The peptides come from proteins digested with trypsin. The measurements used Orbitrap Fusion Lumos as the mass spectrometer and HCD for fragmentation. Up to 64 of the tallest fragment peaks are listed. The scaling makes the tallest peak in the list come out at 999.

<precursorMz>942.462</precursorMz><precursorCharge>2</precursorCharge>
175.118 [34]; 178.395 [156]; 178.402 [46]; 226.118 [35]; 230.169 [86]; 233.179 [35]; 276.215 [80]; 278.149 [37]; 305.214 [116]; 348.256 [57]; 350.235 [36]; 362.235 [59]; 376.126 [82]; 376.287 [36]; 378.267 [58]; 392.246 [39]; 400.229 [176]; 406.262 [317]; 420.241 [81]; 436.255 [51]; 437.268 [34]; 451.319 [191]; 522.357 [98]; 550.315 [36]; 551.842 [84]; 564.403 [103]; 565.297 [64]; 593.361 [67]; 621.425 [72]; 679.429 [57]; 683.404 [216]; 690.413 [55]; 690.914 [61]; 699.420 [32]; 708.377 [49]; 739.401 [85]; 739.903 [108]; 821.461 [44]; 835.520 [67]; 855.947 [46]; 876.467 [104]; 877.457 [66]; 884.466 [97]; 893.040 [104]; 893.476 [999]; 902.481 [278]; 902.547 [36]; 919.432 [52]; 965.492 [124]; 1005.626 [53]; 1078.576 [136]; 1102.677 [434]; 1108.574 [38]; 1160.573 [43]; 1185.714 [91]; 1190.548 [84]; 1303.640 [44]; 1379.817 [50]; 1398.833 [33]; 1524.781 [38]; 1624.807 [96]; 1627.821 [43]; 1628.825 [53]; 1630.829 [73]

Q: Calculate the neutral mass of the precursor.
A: Neutral mass: 1882.909 Da; formula: (m/z − 1.00728) × 2.

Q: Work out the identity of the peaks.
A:
893.48,parent-H3PO4++
400.23,y3
1078.58,b7
965.49,b6
305.21,intact tag
565.30,b2
919.43,y7
436.26,b1
708.38,y6-H3PO4
821.46,y7-H3PO4
1108.57,y10-H3PO4
175.12,y1

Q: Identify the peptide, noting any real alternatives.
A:
1. (tmtpro)-MEISAELPQT(ph)PQR - 0.99

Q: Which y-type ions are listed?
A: y1, y3 and y7.

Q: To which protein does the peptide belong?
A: E3 ubiquitin-protein ligase UBR1 (UBR1, Q8IWV7), residues 12 to 24.

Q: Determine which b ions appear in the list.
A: b1, b2, b6 and b7.

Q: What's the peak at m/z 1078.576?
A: The peak at m/z 1078.576 comes from b7, that is, the first 7 residues (MEISAEL), charge 1+.